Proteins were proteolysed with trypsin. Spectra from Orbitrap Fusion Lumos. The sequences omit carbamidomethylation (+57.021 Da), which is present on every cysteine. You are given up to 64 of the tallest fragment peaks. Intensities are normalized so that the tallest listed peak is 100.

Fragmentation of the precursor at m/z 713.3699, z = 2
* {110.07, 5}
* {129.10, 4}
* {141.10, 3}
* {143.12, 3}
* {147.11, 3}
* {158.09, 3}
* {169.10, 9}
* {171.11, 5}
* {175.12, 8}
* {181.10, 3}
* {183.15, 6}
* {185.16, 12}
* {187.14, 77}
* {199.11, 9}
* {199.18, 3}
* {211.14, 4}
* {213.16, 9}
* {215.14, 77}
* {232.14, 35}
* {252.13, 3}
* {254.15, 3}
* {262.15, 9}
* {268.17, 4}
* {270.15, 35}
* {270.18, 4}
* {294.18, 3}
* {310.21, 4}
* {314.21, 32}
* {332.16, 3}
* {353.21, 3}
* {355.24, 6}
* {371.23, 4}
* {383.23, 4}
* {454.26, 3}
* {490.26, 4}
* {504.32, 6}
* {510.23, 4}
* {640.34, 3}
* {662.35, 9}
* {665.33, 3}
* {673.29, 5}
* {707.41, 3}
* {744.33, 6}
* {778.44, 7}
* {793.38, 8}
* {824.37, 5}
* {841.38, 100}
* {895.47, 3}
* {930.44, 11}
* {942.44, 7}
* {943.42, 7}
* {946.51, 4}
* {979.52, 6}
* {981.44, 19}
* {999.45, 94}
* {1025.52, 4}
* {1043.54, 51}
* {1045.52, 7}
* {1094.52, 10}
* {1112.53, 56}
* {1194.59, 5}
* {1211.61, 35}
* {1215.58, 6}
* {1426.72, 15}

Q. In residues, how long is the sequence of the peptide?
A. Residues: 13.

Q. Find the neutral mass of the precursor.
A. By the relation M = (m/z − 1.00728) × 2, M is 1424.725 Da.

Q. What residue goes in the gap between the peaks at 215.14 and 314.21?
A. The gap comes to 99.07. The residue that fits is valine (V), residue mass 99.07.

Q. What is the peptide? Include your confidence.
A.
1. TIVLGTPAYYDGR (prob. 99%)

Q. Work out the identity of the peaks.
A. int. PA-CO at 141.10 | int. LG-CO at 143.12 | y1-NH3+ at 158.09 | int. PA at 169.10 | int. LG at 171.11 | y1+ at 175.12 | int. TP-H2O at 181.10 | int. IV-CO at 185.16 | a2+ at 187.14 | int. TP at 199.11 | int. IV at 213.16 | b2+ at 215.14 | y2+ at 232.14 | int. TPA-H2O at 252.13 | int. TPA at 270.15 | int. VLG at 270.18 | b3+ at 314.21 | int. PAY at 332.16 | int. VLGT at 371.23 | y4+ at 510.23 | y5+ at 673.29 | y6+ at 744.33 | y7+ at 841.38 | y9-H2O+ at 981.44 | y9+ at 999.45 | y10-H2O+ at 1094.52 | y10+ at 1112.53 | y11+ at 1211.61

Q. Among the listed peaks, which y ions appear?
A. y1, y2, y4, y5, y6, y7, y9, y10 and y11.